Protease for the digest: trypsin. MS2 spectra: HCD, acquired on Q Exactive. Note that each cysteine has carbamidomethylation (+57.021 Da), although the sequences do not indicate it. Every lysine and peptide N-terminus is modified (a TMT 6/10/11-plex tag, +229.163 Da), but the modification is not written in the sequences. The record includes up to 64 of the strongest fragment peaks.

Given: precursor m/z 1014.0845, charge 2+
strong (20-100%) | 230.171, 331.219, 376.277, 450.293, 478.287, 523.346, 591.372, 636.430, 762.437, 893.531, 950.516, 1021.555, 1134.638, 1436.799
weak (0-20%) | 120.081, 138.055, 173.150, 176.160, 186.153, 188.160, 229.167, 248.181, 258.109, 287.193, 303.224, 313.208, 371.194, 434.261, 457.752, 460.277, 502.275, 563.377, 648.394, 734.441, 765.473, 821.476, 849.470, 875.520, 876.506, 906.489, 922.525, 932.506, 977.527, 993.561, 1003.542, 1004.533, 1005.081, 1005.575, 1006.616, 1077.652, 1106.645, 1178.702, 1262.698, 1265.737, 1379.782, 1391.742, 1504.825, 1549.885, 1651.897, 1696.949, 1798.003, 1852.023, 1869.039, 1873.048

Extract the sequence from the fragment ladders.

The neutral mass of the precursor (m/z 1014.0845, 2+) is 2026.154 Da.

y ions read from the C-terminal end; the starting point is water plus a proton (19.018):
y1 376.277: +357.259 = K(+229.16)
y2 523.346: +147.069 = F
y3 636.430: +113.084 = L/I
y4 765.473: +129.043 = E
y5 893.531: +128.058 = Q
y6 1006.616: +113.085 = L/I
y7 1077.652: +71.036 = A
y8 1178.702: +101.050 = T
y9 1265.737: +87.035 = S
y10 1379.782: +114.045 = N
y11 1436.799: +57.017 = G
y12 1549.885: +113.086 = L/I
y13 1696.949: +147.064 = F
What is left from the last y ion to MH+: 330.21 = T with the terminal +229.16

Take a proton (1.007) as the start and read the b series from the N-terminus:
b1 331.219: +330.212 = T with the terminal +229.16
b2 478.287: +147.068 = F
b3 591.372: +113.085 = L/I
b4 648.394: +57.022 = G
b5 762.437: +114.043 = N
b6 849.470: +87.033 = S
b7 950.516: +101.046 = T
b8 1021.555: +71.039 = A
b9 1134.638: +113.083 = L/I
b10 1262.698: +128.060 = Q
b11 1391.742: +129.044 = E
b12 1504.825: +113.083 = L/I
b13 1651.897: +147.072 = F
From the end of the b ladder to the whole peptide (MH+, less water): 357.25 = K(+229.16)

Record: peptide TFIGNSTAIQELFK, matched; mass 2026.150 Da, calculated. Note that the steps do not separate L from I.

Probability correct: 0.99
Assigned peaks: 120.081 -> imm F, 230.171 -> cleaved tag, 258.109 -> int QE, 303.224 -> a1, 331.219 -> b1, 371.194 -> int IQE, 376.277 -> y1, 450.293 -> a2, 460.277 -> b2-H2O, 478.287 -> b2, 523.346 -> y2, 563.377 -> a3, 591.372 -> b3, 636.430 -> y3, 648.394 -> b4, 734.441 -> a5, 762.437 -> b5, 765.473 -> y4, 821.476 -> a6, 849.470 -> b6, 875.520 -> y5-H2O, 876.506 -> y5-NH3, 893.531 -> y5, 922.525 -> a7, 932.506 -> b7-H2O, 950.516 -> b7, 993.561 -> a8, 1003.542 -> b8-H2O, 1004.533 -> b8-NH3, 1005.081 -> parent-H2O^2, 1005.575 -> parent-NH3^2, 1006.616 -> y6, 1021.555 -> b8, 1077.652 -> y7, 1106.645 -> a9, 1134.638 -> b9, 1178.702 -> y8, 1262.698 -> b10, 1265.737 -> y9, 1379.782 -> y10, 1391.742 -> b11, 1436.799 -> y11, 1504.825 -> b12, 1549.885 -> y12, 1651.897 -> b13, 1696.949 -> y13